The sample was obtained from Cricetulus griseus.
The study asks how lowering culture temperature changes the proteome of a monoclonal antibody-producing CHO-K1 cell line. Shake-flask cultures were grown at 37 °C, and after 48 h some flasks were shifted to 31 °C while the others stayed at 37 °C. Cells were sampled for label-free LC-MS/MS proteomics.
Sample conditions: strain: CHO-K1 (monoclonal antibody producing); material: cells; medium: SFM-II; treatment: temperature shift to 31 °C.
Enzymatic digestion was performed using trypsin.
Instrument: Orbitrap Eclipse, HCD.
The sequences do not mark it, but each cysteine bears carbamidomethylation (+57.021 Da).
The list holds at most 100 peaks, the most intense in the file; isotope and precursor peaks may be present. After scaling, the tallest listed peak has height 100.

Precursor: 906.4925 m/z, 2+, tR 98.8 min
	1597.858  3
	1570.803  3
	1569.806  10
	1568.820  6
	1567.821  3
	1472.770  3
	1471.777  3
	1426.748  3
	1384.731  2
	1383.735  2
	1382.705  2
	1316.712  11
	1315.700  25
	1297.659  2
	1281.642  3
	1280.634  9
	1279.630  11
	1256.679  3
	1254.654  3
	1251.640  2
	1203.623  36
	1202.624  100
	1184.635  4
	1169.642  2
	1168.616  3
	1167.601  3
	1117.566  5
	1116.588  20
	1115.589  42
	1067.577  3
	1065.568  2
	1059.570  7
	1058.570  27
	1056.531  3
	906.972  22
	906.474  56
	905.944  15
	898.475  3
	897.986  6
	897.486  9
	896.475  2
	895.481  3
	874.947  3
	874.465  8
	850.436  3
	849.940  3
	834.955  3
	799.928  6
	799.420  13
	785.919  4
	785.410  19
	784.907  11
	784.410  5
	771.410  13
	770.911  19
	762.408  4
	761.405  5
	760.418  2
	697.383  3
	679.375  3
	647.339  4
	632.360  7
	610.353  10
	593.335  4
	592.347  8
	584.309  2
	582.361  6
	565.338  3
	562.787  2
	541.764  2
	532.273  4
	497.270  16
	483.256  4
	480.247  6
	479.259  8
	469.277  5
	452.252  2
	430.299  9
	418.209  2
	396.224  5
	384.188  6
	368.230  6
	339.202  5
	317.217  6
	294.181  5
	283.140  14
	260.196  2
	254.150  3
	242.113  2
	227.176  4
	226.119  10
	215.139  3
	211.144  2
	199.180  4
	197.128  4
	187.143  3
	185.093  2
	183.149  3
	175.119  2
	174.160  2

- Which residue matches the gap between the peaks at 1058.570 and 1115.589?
  Observed difference: 57.019. Matching residue: glycine (G). Residue mass: 57.021.

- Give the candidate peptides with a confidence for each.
    LTGPQISGPSLESDLGLK, probability 0.99

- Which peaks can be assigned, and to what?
  185.093: int PS
187.143: a2+
197.128: b2-H2O+
215.139: b2+
226.119: int PQ
242.113: int SGP
254.150: b3-H2O+
260.196: y2+
283.140: int GPQ
317.217: y3+
339.202: int PQI
384.188: int TGPQ
396.224: int GPQI
430.299: y4+
469.277: a5+
479.259: b5-H2O+
480.247: b5-NH3+
483.256: int PQISG
497.270: b5+
582.361: a6+
592.347: b6-H2O+
593.335: b6-NH3+
610.353: b6+
632.360: y6+
679.375: b7-H2O+
697.383: b7+
761.405: y7+
762.408: y7+ isotope
770.911: y15++
771.410: y15++ isotope
799.420: y16++
799.928: y16++ isotope
849.940: y17++
850.436: y17++ isotope
897.486: parent-H2O++
897.986: parent-H2O++ isotope
1058.570: y10+
1059.570: y10+ isotope
1115.589: y11+
1116.588: y11+ isotope
1202.624: y12+
1203.623: y12+ isotope
1315.700: y13+
1316.712: y13+ isotope
1426.748: y14-NH3+
1597.858: y16+

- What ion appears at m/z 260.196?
  The identity of the m/z 260.196 peak is y2+: the last 2 residues (LK), charge 1+.